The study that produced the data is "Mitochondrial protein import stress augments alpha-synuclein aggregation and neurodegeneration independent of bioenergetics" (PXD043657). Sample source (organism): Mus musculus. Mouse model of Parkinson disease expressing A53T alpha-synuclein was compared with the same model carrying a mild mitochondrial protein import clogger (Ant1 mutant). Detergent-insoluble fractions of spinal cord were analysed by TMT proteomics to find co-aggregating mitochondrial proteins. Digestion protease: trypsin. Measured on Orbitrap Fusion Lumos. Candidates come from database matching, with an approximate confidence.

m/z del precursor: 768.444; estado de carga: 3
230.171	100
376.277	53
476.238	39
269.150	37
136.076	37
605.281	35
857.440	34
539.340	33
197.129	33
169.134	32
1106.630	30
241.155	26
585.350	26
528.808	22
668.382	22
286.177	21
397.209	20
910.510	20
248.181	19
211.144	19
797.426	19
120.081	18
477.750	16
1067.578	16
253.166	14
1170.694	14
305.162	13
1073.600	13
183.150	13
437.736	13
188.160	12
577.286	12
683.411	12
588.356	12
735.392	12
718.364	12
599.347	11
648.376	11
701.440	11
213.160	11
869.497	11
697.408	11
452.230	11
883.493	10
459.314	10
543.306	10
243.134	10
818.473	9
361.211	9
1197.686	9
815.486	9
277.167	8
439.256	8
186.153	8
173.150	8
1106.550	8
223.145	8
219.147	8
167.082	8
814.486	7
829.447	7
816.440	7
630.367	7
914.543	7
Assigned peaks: y1 +K(+229.16) = 376.28; y2 +Y = 539.34; y3 +E = 668.38; y4 +E = 797.43; y5 +L = 910.51; y7 +PV = 1106.63; y13^2 = 914.54; y14^3 +D = 648.38; b1 +(+229.16)-M = 361.21; b2 +D = 476.24; b3 +E = 605.28; b4 +L = 718.36; b5^2 +R = 437.74; b8 +PLI = 1197.69; b8^2 = 599.35; b10^2 +PV = 697.41; b12^2 +LE = 818.47; b5-NH3 = 857.44; b6-NH3^2 = 477.75; b7-NH3 = 1067.58; a3 = 577.29; int(PVLE) = 439.26; Imm-Y = 136.08; whole tag = 230.17
Leading candidate: (+229.16)-MDELRPLIPVLEEYK(+229.16) (99%)
Elemental formula: C100[13C]8H177N21[15N]2O29S | Monoisotopic mass: 2302.3012 Da | Matched intensity: 50% | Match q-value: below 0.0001 | Protein match: Noelin (Olfm1, O88998) | Organism: Mus musculus | Measured neutral mass: 2302.310 Da